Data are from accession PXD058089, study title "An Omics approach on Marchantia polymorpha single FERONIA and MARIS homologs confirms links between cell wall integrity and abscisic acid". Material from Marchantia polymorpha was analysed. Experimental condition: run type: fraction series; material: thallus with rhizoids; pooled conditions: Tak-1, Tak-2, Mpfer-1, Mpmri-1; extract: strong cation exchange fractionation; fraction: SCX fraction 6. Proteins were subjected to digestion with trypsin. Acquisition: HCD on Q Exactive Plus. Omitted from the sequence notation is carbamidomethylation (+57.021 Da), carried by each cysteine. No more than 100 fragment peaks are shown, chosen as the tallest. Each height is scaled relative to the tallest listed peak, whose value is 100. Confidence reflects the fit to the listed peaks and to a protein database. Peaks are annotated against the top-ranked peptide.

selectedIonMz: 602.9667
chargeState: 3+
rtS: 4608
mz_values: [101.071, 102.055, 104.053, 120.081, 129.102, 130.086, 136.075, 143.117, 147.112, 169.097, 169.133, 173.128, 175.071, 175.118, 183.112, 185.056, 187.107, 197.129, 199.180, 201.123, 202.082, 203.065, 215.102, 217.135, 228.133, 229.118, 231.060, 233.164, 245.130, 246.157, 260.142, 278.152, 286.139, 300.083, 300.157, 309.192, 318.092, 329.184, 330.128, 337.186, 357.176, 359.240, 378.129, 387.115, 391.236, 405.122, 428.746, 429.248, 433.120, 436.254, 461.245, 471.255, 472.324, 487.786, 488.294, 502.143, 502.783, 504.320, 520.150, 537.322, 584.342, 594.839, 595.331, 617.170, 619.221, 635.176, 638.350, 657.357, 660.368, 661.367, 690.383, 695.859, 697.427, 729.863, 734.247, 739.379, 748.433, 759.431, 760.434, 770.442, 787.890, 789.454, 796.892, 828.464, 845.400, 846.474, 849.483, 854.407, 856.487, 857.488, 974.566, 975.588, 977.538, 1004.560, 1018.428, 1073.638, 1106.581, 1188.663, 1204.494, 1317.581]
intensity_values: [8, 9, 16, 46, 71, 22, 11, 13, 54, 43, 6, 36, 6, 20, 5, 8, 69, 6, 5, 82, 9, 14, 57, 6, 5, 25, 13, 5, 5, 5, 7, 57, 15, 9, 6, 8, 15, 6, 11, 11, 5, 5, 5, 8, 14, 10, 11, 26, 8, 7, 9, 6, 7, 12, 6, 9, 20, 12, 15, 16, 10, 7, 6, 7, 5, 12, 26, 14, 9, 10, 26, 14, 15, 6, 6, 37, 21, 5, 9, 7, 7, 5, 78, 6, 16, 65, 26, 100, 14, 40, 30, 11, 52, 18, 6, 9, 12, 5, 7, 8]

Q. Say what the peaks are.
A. 147.11 = y1 +K | 278.15 = y2 +M | 391.24 = y3 +L | 504.32 = y4 +L | 690.38 = y6 +GE | 789.45 = y7 +V | 846.47 = y8 +G | 974.57 = y9 +K | 487.79 = y9 2+ | 1073.64 = y10 +V | 537.32 = y10 2+ | 1188.66 = y11 +D | 594.84 = y11 2+ | 638.35 = y12 2+ +S | 695.86 = y13 2+ +D | 739.38 = y14 2+ +S | 796.89 = y15 2+ +D | 854.41 = y16 2+ +D | 215.10 = b2 +VD | 330.13 = b3 +D | 619.22 = b6 +SDS | 734.25 = b7 +D | 1018.43 = b10 +VKG | 129.10 = y1-H2O | 130.09 = y1-NH3 | 260.14 = y2-H2O | 828.46 = y8-H2O | 787.89 = y15-H2O 2+ | 845.40 = y16-H2O 2+ | 187.11 = a2 | 175.07 = int DS-CO | 185.06 = int DS-H2O | 203.07 = int DS | 217.14 = int LM-CO | 231.06 = int DD | 245.13 = int LM | 300.08 = int DDS-H2O | 300.16 = int GEL | 318.09 = int DDS | 405.12 = int DSDS | 433.12 = int DDSD | 102.06 = imm. E | 104.05 = imm. M

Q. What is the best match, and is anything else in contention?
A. VDDSDSDVKGVGELLMK
Estimated confidence: confident
Alternative assignments: -
Looks chimeric with: VEGATFEILAR [z=2] - 175.12 = y1 | 229.12 = b2 | 246.16 = y2 | 286.14 = b3 | 357.18 = b4 | 359.24 = y3 | 472.32 = y4 | 748.43 = y6 | 849.48 = y7 | 977.54 = y9 | 1106.58 = y10